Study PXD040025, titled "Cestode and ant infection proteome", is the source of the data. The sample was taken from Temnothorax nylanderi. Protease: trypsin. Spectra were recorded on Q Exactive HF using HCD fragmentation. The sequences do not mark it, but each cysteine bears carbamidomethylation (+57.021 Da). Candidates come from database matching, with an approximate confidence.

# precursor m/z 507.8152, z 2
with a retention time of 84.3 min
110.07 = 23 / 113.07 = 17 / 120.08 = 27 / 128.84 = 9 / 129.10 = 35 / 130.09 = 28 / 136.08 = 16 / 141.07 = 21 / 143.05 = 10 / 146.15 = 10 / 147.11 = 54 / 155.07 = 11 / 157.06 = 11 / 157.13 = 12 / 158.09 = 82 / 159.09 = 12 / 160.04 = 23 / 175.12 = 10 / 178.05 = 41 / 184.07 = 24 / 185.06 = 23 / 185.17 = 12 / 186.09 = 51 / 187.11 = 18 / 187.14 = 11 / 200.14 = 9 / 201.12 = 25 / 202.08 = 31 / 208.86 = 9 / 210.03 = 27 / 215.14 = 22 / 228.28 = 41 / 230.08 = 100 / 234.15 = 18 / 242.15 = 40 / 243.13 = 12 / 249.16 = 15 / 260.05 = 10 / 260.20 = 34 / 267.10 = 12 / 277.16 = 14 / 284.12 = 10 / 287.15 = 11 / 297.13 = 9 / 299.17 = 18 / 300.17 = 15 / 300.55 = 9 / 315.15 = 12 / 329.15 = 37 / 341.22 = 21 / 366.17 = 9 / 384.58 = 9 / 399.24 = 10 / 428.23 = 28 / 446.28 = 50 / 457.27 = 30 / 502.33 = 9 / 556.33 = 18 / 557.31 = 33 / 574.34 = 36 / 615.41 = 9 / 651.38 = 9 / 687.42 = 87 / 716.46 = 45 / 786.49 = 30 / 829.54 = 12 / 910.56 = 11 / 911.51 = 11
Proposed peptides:
1) NAITLELIK | 0.99
PTMs: none; Calculated monoisotopic mass: 1013.6121 Da; Mass error: +3.7 ppm; Bond coverage: 6 of 8; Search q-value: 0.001; Measured neutral mass: 1013.616 Da
Ions assigned:
y1-H2O	129.10
y1-NH3	130.09
y1	147.11
a2	158.09
b2	186.09
y2	260.20
b3	299.17
internal-ITLE	457.27
y4	502.33
y5	615.41
y6	716.46
y7	829.54
Another precursor seems to contribute: NDVIQWLK, charge 2, m/z 508.28; its peaks: b2 230.08, b3 329.15, y3 446.28, y4 574.34, y5 687.42, y6 786.49